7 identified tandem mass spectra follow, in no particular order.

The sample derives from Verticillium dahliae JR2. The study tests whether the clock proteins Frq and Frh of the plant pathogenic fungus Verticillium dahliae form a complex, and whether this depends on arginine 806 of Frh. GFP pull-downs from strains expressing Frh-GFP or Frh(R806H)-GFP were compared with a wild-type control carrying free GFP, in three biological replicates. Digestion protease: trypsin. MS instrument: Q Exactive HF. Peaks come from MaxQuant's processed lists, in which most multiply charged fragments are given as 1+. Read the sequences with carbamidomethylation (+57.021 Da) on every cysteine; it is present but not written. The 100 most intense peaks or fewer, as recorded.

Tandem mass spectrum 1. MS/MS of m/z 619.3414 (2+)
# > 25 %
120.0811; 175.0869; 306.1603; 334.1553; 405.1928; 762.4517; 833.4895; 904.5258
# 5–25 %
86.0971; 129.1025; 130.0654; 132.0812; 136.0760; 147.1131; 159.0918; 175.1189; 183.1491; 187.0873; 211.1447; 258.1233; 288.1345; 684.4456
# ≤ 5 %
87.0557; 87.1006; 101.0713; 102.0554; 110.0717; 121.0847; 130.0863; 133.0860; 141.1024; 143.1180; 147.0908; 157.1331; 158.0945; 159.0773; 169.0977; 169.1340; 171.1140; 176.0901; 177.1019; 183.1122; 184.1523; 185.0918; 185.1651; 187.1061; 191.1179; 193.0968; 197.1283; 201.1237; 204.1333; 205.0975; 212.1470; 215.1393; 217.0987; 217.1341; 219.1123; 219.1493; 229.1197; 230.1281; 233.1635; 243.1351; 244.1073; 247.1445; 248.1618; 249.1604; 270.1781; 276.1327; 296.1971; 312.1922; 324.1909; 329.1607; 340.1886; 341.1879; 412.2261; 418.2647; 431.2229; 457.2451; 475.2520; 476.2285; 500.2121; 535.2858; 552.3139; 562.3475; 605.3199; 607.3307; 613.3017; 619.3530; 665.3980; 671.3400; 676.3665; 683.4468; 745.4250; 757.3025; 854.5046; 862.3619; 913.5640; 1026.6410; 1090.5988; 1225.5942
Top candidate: FWAAPLTYLR 99%
PTMs: none; Molecular formula: C62H88N14O13; Calculated monoisotopic mass: 1236.6655 Da; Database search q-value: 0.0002
Fragment matches:
  175.1189 y1+
  552.3139 y4+
  665.3980 y5+
  762.4517 y6+
  833.4895 y7+
  904.5258 y8+
  1090.5988 y9+
  334.1553 b2+
  405.1928 b3+
  476.2285 b4+
  158.0945 y1-NH3+
  535.2858 y4-NH3+
  745.4250 y6-NH3+
  306.1603 a2+
  141.1024 int. AP-CO
  169.0977 int. AP
  183.1491 int. PL-CO
  197.1283 int. LT-H2O
  211.1447 int. PL
  215.1393 int. LT
  230.1281 int. WA-CO
  258.1233 int. WA
  312.1922 int. PLT
  329.1607 int. WAA
  475.2520 int. PLTY
  86.0971 immonium L/I
  120.0811 immonium F
  136.0760 immonium Y
  159.0918 immonium W
  87.1006 immonium L/I M+1
  121.0847 immonium F M+1
  184.1523 int. PL-CO M+1
  212.1470 int. PL M+1

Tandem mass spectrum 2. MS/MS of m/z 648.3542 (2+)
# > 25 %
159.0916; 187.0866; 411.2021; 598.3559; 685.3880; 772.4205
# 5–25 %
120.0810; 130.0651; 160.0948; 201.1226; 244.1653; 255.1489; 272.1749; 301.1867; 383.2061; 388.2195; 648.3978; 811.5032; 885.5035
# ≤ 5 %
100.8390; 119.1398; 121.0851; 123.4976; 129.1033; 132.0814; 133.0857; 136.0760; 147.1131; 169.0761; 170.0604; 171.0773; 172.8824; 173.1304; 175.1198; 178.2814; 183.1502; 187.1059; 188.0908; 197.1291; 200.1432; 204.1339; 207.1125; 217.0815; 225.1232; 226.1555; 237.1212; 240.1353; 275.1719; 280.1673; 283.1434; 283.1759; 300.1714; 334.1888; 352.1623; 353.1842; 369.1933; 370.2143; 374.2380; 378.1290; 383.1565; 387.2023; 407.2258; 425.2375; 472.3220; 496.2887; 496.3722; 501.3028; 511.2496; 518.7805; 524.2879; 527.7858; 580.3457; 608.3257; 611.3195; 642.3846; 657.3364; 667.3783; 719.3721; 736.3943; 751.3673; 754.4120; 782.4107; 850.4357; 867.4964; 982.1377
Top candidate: (-17.03)-QIWLSSPLSGPK 99%
PTMs: cyclisation to pyroglutamate on the N-terminus; Molecular formula: C61H94N14O17; Calculated monoisotopic mass: 1294.6921 Da; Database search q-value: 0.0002
Fragment matches:
  147.1131 y1+
  244.1653 y2+
  301.1867 y3+
  388.2195 y4+
  501.3028 y5+
  598.3559 y6+
  685.3880 y7+
  772.4205 y8+
  885.5035 y9+
  225.1232 b2+
  411.2021 b3+
  524.2879 b4+
  611.3195 b5+
  129.1033 y1-H2O+
  226.1555 y2-H2O+
  283.1759 y3-H2O+
  580.3457 y6-H2O+
  667.3783 y7-H2O+
  334.1888 y7-H2O++
  754.4120 y8-H2O+
  867.4964 y9-H2O+
  527.7858 y10-NH3++
  207.1125 b2-H2O+
  197.1291 a2+
  383.2061 a3+
  496.2887 a4+
  173.1304 int. LS-CO
  201.1226 int. LS
  272.1749 int. IW-CO
  300.1714 int. IW
  369.1933 int. WLS-H2O
  387.2023 int. WLS
  159.0916 immonium W
  160.0948 immonium W M+1

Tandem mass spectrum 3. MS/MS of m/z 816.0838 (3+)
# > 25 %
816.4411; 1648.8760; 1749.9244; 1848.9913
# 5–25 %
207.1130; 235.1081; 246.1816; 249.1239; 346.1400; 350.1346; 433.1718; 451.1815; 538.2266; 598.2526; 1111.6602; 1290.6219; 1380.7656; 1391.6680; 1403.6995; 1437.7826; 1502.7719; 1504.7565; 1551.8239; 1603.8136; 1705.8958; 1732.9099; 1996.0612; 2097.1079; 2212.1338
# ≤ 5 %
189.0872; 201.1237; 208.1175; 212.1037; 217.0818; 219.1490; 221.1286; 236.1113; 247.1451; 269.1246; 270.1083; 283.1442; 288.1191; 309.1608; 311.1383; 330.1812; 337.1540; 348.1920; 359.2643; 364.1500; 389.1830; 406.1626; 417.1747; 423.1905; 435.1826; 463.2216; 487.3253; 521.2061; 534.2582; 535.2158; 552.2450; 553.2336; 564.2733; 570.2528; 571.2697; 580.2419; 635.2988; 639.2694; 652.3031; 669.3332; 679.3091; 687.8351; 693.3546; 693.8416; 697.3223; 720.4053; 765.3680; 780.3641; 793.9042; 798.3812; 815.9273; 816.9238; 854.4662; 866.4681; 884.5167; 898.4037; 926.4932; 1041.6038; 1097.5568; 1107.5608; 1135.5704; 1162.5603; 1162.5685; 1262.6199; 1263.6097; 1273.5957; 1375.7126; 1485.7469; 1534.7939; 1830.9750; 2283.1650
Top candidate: YADTFVTPNGPGDARPTAQQIVK 99%
PTMs: none; Molecular formula: C108H168N30O35; Calculated monoisotopic mass: 2445.2288 Da; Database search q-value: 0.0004
Fragment matches:
  246.1816 y2+
  359.2643 y3+
  487.3253 y4+
  884.5167 y8+
  1111.6602 y10+
  1380.7656 y13+
  1437.7826 y14+
  1551.8239 y15+
  1648.8760 y16+
  1749.9244 y17+
  1848.9913 y18+
  1996.0612 y19+
  2097.1079 y20+
  2212.1338 y21+
  2283.1650 y22+
  235.1081 b2+
  350.1346 b3+
  451.1815 b4+
  598.2526 b5+
  697.3223 b6+
  1534.7939 y15-NH3+
  1732.9099 y17-NH3+
  866.4681 y17-H2O++
  1830.9750 y18-H2O+
  1097.5568 y21-H2O++
  433.1718 b4-H2O+
  580.2419 b5-H2O+
  679.3091 b6-H2O+
  780.3641 b7-H2O+
  207.1130 a2+
  423.1905 a4+
  570.2528 a5+
  189.0872 int. DT-CO
  201.1237 int. VT
  212.1037 int. PN
  217.0818 int. DT
  219.1490 int. FV-CO
  221.1286 int. TF-CO
  247.1451 int. FV
  249.1239 int. TF
  269.1246 int. PNG
  270.1083 int. PGD
  288.1191 int. ADT
  330.1812 int. TFV-H2O
  346.1400 int. DTF-H2O
  348.1920 int. TFV
  364.1500 int. DTF
  463.2216 int. DTFV
  538.2266 int. PNGPGD
  208.1175 a2+ M+1
  236.1113 b2+ M+1

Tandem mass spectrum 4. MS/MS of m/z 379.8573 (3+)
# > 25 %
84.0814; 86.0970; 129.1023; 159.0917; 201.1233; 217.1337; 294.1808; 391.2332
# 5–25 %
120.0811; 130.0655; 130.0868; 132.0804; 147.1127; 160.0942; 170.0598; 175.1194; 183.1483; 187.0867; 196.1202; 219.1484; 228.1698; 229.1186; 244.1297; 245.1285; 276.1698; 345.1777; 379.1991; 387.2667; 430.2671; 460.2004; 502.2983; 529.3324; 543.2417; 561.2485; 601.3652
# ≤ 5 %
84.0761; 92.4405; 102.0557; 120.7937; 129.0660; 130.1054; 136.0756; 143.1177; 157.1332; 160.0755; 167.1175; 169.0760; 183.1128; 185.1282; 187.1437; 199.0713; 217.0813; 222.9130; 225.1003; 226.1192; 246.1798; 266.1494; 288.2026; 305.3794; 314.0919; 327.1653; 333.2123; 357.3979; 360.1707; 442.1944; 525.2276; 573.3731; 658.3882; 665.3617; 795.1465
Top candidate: KDTDTWPFK 99%
PTMs: none; Molecular formula: C53H76N12O16; Calculated monoisotopic mass: 1136.5502 Da; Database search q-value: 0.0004
Fragment matches:
  147.1127 y1+
  294.1808 y2+
  391.2332 y3+
  196.1202 y3++
  244.1297 b2+
  345.1777 b3+
  460.2004 b4+
  561.2485 b5+
  129.1023 y1-H2O+
  130.0868 y1-NH3+
  276.1698 y2-H2O+
  226.1192 b2-H2O+
  327.1653 b3-H2O+
  442.1944 b4-H2O+
  543.2417 b5-H2O+
  199.0713 int. DT-H2O
  217.0813 int. DT
  217.1337 int. PF-CO
  245.1285 int. PF
  84.0814 immonium K-NH3
  120.0811 immonium F
  159.0917 immonium W
  130.1054 y1-H2O+ M+1
  160.0942 immonium W M+1

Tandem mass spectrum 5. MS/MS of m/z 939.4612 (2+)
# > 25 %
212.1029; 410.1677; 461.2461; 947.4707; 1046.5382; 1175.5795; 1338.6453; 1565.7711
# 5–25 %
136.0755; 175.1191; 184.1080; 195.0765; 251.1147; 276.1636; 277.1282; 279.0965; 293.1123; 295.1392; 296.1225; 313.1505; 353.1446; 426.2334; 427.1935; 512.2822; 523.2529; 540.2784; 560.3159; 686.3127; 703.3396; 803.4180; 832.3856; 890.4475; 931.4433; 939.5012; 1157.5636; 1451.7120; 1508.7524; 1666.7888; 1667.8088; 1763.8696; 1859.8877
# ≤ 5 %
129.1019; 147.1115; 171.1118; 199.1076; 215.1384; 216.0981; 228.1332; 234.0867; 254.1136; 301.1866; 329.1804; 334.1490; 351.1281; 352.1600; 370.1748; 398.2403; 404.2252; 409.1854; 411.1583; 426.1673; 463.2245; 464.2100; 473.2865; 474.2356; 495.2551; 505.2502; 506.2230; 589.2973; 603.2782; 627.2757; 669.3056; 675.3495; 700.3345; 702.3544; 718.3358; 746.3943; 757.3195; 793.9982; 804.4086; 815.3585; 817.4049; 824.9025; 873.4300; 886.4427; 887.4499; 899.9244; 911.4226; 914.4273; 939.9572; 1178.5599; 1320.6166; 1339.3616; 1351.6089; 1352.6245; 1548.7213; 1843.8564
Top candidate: NPTGGLYEVGSGWVGQTR 99%
PTMs: none; Molecular formula: C82H124N24O27; Calculated monoisotopic mass: 1876.9068 Da; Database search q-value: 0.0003
Fragment matches:
  175.1191 y1+
  276.1636 y2+
  404.2252 y3+
  461.2461 y4+
  560.3159 y5+
  746.3943 y6+
  803.4180 y7+
  890.4475 y8+
  947.4707 y9+
  474.2356 y9++
  1046.5382 y10+
  1175.5795 y11+
  1338.6453 y12+
  1508.7524 y14+
  1565.7711 y15+
  1763.8696 y17+
  212.1029 b2+
  313.1505 b3+
  370.1748 b4+
  427.1935 b5+
  540.2784 b6+
  703.3396 b7+
  832.3856 b8+
  931.4433 b9+
  873.4300 y8-NH3+
  1157.5636 y11-H2O+
  824.9025 y16-H2O++
  195.0765 b2-NH3+
  295.1392 b3-H2O+
  296.1225 b3-NH3+
  352.1600 b4-H2O+
  353.1446 b4-NH3+
  409.1854 b5-H2O+
  410.1677 b5-NH3+
  523.2529 b6-NH3+
  686.3127 b7-NH3+
  815.3585 b8-NH3+
  914.4273 b9-NH3+
  184.1080 a2+
  512.2822 a6+
  675.3495 a7+
  171.1118 int. GL
  199.1076 int. PT
  216.0981 int. TGG
  228.1332 int. GGL
  293.1123 int. YE
  329.1804 int. TGGL
  426.2334 int. PTGGL
  589.2973 int. PTGGLY
  136.0755 immonium Y

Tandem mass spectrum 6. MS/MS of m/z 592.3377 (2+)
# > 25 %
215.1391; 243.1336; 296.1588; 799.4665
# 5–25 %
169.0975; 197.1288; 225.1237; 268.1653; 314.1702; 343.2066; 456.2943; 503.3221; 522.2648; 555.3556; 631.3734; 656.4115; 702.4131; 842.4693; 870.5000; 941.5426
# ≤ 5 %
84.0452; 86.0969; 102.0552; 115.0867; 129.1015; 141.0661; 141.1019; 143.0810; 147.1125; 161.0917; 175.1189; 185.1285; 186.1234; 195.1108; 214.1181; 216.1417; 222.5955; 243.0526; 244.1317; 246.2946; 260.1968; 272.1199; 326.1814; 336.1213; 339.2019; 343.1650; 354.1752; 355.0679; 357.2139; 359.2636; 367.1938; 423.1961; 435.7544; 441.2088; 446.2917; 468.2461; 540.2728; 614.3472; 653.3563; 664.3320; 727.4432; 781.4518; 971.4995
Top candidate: ELAAPAQGSVLK 99%
PTMs: none; Molecular formula: C52H90N14O17; Calculated monoisotopic mass: 1182.6608 Da; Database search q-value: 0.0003
Fragment matches:
  147.1125 y1+
  260.1968 y2+
  359.2636 y3+
  446.2917 y4+
  503.3221 y5+
  631.3734 y6+
  702.4131 y7+
  799.4665 y8+
  870.5000 y9+
  435.7544 y9++
  941.5426 y10+
  243.1336 b2+
  314.1702 b3+
  129.1015 y1-H2O+
  614.3472 y6-NH3+
  781.4518 y8-H2O+
  225.1237 b2-H2O+
  296.1588 b3-H2O+
  367.1938 b4-H2O+
  664.3320 b7-NH3+
  102.0552 a1+
  215.1391 a2+
  115.0867 int. AA-CO
  141.1019 int. AP-CO
  143.0810 int. AA
  169.0975 int. AP
  185.1285 int. LA
  354.1752 int. PAQG
  357.2139 int. GSVL
  441.2088 int. PAQGS
  540.2728 int. PAQGSV
  84.0452 immonium E-H2O
  86.0969 immonium L/I
  216.1417 a2+ M+1

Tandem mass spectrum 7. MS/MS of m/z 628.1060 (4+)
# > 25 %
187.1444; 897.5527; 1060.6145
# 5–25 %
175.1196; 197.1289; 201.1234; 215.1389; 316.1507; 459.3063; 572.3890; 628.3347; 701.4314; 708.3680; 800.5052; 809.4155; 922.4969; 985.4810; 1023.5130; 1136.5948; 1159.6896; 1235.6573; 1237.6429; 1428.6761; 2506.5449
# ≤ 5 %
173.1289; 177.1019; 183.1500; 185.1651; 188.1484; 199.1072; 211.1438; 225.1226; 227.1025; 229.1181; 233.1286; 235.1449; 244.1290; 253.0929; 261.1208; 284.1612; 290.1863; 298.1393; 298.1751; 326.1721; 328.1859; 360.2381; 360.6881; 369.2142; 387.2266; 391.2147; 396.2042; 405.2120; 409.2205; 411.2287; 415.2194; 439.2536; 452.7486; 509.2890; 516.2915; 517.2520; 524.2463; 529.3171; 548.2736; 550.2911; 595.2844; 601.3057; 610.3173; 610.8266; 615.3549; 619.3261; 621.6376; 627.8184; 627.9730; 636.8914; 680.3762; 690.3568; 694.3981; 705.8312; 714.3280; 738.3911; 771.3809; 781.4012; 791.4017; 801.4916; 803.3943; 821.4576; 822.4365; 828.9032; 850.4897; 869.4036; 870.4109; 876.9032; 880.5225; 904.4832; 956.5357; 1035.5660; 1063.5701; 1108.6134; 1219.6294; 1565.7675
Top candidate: TLTAVHDAILSDLVYPVEIVGKR 99%
PTMs: none; Molecular formula: C114H189N29O34; Calculated monoisotopic mass: 2508.3952 Da; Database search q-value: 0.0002
Fragment matches:
  175.1196 y1+
  360.2381 y3+
  459.3063 y4+
  572.3890 y5+
  701.4314 y6+
  800.5052 y7+
  897.5527 y8+
  1060.6145 y9+
  1159.6896 y10+
  636.8914 y11++
  694.3981 y12++
  215.1389 b2+
  387.2266 b4+
  809.4155 b8+
  405.2120 b8++
  922.4969 b9+
  1237.6429 b12+
  619.3261 b12++
  880.5225 y8-NH3+
  197.1289 b2-H2O+
  298.1751 b3-H2O+
  369.2142 b4-H2O+
  360.6881 b7-H2O++
  791.4017 b8-H2O+
  396.2042 b8-H2O++
  904.4832 b9-H2O+
  452.7486 b9-H2O++
  509.2890 b10-H2O++
  1219.6294 b12-H2O+
  610.3173 b12-H2O++
  187.1444 a2+
  173.1289 int. LS-CO
  201.1234 int. LS
  229.1181 int. DL
  253.0929 int. HD
  298.1393 int. LSD-H2O
  316.1507 int. LSD
  326.1721 int. PVE
  328.1859 int. DLV
  409.2205 int. TAVH
  415.2194 int. SDLV
  439.2536 int. PVEI
  188.1484 a2+ M+1